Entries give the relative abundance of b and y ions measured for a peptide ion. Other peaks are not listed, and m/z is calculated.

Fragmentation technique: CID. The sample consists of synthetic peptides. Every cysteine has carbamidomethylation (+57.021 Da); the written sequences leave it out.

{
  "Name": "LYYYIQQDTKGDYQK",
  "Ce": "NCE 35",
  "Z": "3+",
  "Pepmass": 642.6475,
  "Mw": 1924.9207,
  "mzs": [277.155, 440.218, 541.759, 605.789, 662.331, 716.365, 743.862, 744.854, 825.394, 906.926],
  "intensities": [0.060, 0.020, 0.020, 0.050, 0.050, 0.010, 0.120, 0.110, 1.000, 0.060],
  "annotation": ["b2", "b3", "y9^2+", "y10^2+", "y11^2+", "b5", "y12^2+", "b12^2+", "y13^2+", "y14^2+"]
}

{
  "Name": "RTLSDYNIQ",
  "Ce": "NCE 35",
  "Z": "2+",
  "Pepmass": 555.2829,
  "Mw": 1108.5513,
  "mzs": [260.160, 287.153, 371.240, 374.203, 425.706, 458.272, 482.248, 537.267, 573.299, 652.294, 736.362, 739.326, 850.405, 852.410, 963.489],
  "intensities": [0.090, 0.010, 0.030, 0.040, 0.070, 0.030, 0.420, 0.190, 0.050, 0.010, 0.080, 0.020, 0.260, 0.010, 1.000],
  "annotation": ["y2", "b5^2+", "b3", "y3", "b7^2+", "b4", "b8^2+", "y4", "b5", "y5", "b6", "y6", "b7", "y7", "b8"]
}

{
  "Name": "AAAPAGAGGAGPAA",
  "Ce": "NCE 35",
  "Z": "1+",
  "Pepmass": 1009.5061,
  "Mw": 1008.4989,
  "mzs": [439.230, 443.225, 500.246, 510.267, 567.289, 571.283, 624.310, 628.305, 695.347, 699.342, 752.369, 796.395, 849.421, 867.432, 920.458],
  "intensities": [0.010, 0.020, 0.080, 0.030, 0.040, 0.030, 0.100, 0.100, 0.390, 0.010, 0.310, 1.000, 0.040, 0.320, 0.340],
  "annotation": ["b6", "y6", "y7", "b7", "b8", "y8", "b9", "y9", "b10", "y10", "b11", "y11", "b12", "y12", "b13"]
}

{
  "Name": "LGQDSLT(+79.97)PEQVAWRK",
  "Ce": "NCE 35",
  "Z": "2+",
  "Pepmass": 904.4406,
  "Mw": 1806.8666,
  "mzs": [299.171, 303.214, 414.198, 458.754, 489.293, 501.230, 507.280, 560.330, 597.787, 614.314, 654.329, 659.399, 697.845, 755.359, 787.457, 795.328, 819.388, 831.388, 847.898, 916.500, 1013.553, 1021.424, 1149.482, 1194.567, 1248.551, 1307.651, 1319.588, 1394.683, 1505.667],
  "intensities": [0.020, 0.040, 0.120, 0.010, 0.060, 0.030, 0.030, 0.170, 0.030, 0.060, 0.010, 0.140, 0.630, 0.050, 0.120, 0.030, 0.010, 0.090, 0.180, 0.020, 1.000, 0.020, 0.020, 0.070, 0.030, 0.010, 0.020, 0.050, 0.020],
  "annotation": ["b3", "y2", "b4", "y7^2+", "y3", "b5", "y8^2+", "y4", "y9^2+", "b6", "y10^2+", "y5", "y11^2+", "y12^2+", "y6", "b7", "y13^2+", "b14^2+", "y14^2+", "y7", "y8", "b9", "b10", "y9", "b11", "y10", "b12", "y11", "b13"]
}

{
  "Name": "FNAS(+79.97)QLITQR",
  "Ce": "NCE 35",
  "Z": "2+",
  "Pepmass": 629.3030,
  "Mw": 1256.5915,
  "mzs": [262.119, 303.178, 315.700, 333.156, 404.225, 463.229, 498.747, 500.154, 517.309, 555.769, 741.297, 758.452, 854.381, 925.450, 996.487, 1083.487, 1110.530],
  "intensities": [0.120, 0.070, 0.040, 0.070, 1.000, 0.090, 0.060, 0.030, 0.310, 0.050, 0.110, 0.070, 0.120, 0.100, 0.110, 0.040, 0.020],
  "annotation": ["b2", "y2", "y5^2+", "b3", "y3", "y7^2+", "y8^2+", "b4", "y4", "y9^2+", "b6", "y6", "b7", "y7", "y8", "b9", "y9"]
}

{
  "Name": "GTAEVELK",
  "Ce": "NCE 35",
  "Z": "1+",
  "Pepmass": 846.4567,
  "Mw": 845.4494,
  "mzs": [260.197, 359.156, 389.239, 458.225, 488.308, 587.267, 617.350, 688.388, 700.351, 789.435],
  "intensities": [0.188, 0.174, 0.464, 0.203, 1.000, 0.609, 0.232, 0.290, 0.609, 0.029],
  "annotation": ["y2", "b4", "y3", "b5", "y4", "b6", "y5", "y6", "b7", "y7"]
}

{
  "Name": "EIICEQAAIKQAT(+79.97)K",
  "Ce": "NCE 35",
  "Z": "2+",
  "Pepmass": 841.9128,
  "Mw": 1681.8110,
  "mzs": [243.134, 328.127, 356.218, 399.164, 420.223, 455.742, 516.249, 519.771, 527.223, 578.805, 584.292, 642.834, 645.291, 655.317, 664.307, 678.353, 720.849, 768.402, 773.350, 777.391, 844.387, 910.476, 915.424, 1028.508, 1038.534, 1167.577, 1284.662, 1327.608, 1355.699, 1440.692, 1553.776],
  "intensities": [0.030, 0.150, 0.050, 0.060, 0.030, 0.090, 0.080, 0.050, 0.150, 0.020, 0.130, 0.060, 0.120, 1.000, 0.390, 0.020, 0.940, 0.380, 0.060, 0.240, 0.020, 0.300, 0.390, 0.550, 0.040, 0.070, 0.140, 0.070, 0.180, 0.070, 0.020],
  "annotation": ["b2", "y2", "b3", "y3", "y7^2+", "y8^2+", "b4", "y9^2+", "y4", "b10^2+", "y10^2+", "b11^2+", "b5", "y5", "y11^2+", "b12^2+", "y12^2+", "y6", "b6", "y13^2+", "b7", "y8", "b8", "b9", "y9", "y10", "b11", "y11", "b12", "y12", "y13"]
}